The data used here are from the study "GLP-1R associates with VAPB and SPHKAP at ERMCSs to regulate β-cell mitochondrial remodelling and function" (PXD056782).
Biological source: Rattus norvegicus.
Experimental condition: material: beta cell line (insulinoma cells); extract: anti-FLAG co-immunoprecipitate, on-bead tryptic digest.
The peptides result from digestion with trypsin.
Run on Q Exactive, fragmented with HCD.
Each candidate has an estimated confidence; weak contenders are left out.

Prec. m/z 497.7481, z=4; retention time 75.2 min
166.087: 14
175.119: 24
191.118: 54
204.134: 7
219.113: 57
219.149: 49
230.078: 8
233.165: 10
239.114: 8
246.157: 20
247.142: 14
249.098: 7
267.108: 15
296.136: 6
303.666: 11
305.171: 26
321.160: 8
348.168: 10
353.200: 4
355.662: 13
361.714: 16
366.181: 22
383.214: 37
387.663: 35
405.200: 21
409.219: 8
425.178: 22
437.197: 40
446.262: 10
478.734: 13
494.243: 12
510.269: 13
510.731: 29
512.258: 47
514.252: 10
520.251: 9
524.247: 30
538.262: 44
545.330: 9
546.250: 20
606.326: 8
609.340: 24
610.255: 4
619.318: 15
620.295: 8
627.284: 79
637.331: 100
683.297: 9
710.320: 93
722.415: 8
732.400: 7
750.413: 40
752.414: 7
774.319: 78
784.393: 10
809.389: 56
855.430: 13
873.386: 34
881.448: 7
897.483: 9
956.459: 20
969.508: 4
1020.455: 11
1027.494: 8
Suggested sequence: LGTHEVIFAFVM[Oxidation]DEHAR
Reliability: high
Competing matches: none close
PTMs: oxidation on M12
Formula: C89H134N24O26S
Monoisotopic mass: 1986.9622 Da
Precursor mass error: +0.6 ppm
Backbone bonds with an ion: 13 of 16
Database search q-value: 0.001
Peak assignments:
175.119	y1 +R
246.157	y2 +A
383.214	y3 +H
512.258	y4 +E
627.284	y5 +D
774.319	y6 +M[Oxidation]
387.663	y6++
873.386	y7 +V
437.197	y7++
1020.455	y8 +F
510.731	y8++
546.250	y9++ +A
409.219	b4
538.262	b5 +E
637.331	b6 +V
750.413	b7 +I
897.483	b8 +F
494.243	y4-H2O
610.255	y5-NH3
710.320	y6-CH4SO
355.662	y6-CH4SO++
809.389	y7-CH4SO
405.200	y7-CH4SO++
956.459	y8-CH4SO
478.734	y8-CH4SO++
1027.494	y9-CH4SO
514.252	y9-CH4SO++
520.251	b5-H2O
619.318	b6-H2O
732.400	b7-H2O
510.269	a5
722.415	a7
191.118	internal FA-CO
219.113	internal FA
219.149	internal FV-CO
239.114	internal TH
247.142	internal FV
249.098	internal HE-H2O
267.108	internal HE
296.136	internal GTH
366.181	internal FAF
425.178	internal GTHE